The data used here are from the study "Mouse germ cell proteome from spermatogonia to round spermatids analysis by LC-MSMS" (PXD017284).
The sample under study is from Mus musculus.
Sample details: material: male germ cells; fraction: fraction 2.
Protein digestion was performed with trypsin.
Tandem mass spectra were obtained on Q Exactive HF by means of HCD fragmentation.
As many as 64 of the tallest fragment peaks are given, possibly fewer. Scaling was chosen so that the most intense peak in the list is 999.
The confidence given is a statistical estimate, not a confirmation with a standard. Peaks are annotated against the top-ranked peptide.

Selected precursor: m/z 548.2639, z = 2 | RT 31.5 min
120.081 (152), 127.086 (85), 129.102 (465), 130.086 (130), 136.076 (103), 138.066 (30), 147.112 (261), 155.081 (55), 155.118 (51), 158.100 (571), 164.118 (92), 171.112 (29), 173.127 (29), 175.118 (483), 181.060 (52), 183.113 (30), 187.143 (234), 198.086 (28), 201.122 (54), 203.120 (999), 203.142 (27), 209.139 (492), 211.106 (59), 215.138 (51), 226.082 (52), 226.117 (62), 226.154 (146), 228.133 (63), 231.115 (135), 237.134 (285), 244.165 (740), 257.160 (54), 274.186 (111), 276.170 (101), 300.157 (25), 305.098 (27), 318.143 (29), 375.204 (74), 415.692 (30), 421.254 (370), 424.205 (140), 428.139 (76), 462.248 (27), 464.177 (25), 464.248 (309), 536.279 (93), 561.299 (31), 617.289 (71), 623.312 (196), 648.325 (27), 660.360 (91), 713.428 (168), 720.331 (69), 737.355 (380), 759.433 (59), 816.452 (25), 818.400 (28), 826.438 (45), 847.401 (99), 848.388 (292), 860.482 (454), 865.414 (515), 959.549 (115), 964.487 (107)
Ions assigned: 175.12 y1 +R, 274.19 y2 +V, 421.25 y3 +F, 536.28 y4 +D, 623.31 y5 +S, 737.36 y6 +N, 865.41 y7 +Q, 964.49 y8 +V, 231.12 b2 +MV, 257.16 y2-NH3, 720.33 y6-NH3, 847.40 y7-H2O, 848.39 y7-NH3, 424.21 y7-H2O(2+), 203.12 a2, 228.13 internal VQ, 464.18 internal NSDF, 120.08 immonium F
Candidate: MVQNSDFVR
Certainty: almost certain, 99%
Calculated monoisotopic mass: 1094.5179 Da
Error: -4.2 ppm
Matched intensity: 42%
Protein match: Peptidyl-prolyl cis-trans isomerase FKBP10 (Fkbp10, Q61576)
Observed mass: 1094.513 Da
Order taken from the database: none